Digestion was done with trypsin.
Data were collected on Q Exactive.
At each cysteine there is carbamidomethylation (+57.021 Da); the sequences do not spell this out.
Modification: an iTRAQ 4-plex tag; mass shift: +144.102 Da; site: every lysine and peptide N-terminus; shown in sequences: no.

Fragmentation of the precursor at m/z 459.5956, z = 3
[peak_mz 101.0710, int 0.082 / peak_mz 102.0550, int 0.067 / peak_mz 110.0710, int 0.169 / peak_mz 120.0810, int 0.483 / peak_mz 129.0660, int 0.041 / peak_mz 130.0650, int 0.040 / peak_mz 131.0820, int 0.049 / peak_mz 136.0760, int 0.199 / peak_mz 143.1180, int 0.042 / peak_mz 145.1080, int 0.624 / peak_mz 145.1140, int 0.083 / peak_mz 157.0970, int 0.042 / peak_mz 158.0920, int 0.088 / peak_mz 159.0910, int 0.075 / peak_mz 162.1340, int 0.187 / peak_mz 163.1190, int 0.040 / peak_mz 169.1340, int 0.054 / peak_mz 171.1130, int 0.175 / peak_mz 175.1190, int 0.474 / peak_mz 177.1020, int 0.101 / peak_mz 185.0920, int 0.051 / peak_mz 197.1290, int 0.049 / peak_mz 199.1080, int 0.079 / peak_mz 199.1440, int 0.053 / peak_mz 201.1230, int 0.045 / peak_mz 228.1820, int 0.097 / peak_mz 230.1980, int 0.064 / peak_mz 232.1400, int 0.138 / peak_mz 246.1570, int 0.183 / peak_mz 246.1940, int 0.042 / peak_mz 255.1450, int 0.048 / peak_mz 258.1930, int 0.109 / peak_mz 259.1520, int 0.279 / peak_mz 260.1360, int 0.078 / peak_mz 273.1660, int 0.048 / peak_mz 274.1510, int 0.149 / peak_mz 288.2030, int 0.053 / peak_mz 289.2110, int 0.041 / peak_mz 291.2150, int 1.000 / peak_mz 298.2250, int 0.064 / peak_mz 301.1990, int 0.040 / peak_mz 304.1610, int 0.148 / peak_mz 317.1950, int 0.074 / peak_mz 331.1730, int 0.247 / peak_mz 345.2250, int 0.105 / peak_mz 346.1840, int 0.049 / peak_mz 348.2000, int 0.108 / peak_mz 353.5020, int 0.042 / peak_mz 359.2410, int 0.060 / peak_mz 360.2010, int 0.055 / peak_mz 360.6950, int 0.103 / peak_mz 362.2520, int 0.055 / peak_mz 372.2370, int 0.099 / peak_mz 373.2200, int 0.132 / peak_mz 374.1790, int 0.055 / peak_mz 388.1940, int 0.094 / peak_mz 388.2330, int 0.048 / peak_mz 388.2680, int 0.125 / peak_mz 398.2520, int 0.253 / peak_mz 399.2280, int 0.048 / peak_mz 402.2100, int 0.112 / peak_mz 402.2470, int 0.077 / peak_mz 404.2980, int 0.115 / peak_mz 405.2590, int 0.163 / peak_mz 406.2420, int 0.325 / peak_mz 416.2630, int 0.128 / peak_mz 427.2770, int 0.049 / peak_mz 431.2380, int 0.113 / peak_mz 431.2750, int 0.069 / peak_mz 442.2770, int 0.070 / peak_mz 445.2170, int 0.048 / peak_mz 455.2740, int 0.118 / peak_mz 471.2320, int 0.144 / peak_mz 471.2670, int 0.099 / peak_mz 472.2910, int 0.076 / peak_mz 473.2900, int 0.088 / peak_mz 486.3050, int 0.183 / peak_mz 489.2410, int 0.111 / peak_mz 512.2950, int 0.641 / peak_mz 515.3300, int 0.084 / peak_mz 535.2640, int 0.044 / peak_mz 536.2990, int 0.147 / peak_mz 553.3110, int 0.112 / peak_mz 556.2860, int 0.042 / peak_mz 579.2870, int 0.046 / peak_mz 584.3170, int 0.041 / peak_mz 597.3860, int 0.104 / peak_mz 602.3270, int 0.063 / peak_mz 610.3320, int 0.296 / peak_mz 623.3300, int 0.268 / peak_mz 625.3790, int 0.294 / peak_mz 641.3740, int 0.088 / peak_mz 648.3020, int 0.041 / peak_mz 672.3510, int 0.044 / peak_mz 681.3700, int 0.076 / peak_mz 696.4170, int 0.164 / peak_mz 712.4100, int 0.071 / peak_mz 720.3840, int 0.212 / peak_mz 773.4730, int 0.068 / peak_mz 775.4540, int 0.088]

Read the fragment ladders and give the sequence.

Precursor record: m/z 459.5956 | charge 3+ | neutral mass 1375.765 Da.

Take water plus a proton (19.018) as the start and read the y series from the C-terminus:
y1 291.2150: +272.1972 = K(+144.10)
y2 406.2420: +115.0270 = D
y3 553.3110: +147.0690 = F
y4 610.3320: +57.0210 = G
y5 681.3700: +71.0380 = A
Remaining mass between the last y ion and MH+: 695.40 = a gap that this step does not resolve

Series: b; read from: N-terminus; start: a proton (1.007):
b1 259.1520: +258.1447 = N with the terminal +144.10
b3 455.2740: +196.1220 = a gap (could be P + V, in either order)
b4 512.2950: +57.0210 = G
b5 625.3790: +113.0840 = L/I
b6 696.4170: +71.0380 = A

So far the sequence reads N(196.1220 Da)GLAAGFDK, with masses in place of the unread parts. L stands for leucine or isoleucine, which have the same mass.

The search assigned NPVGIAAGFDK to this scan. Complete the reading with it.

The gap of 196.1220 is PV, calculated 196.121.
Whole peptide: calculated 1375.770 Da, measured 1375.765.

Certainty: 0.99
Labelled peaks: imm. F = 120.0810, whole tag = 145.1080, b1 = 259.1520, y1 = 291.2150, y2-H2O = 388.2330, y2 = 406.2420, a3 = 427.2770, b3 = 455.2740, b4 = 512.2950, y3 = 553.3110, a5 = 597.3860, y4 = 610.3320, b5 = 625.3790, y5 = 681.3700, b6 = 696.4170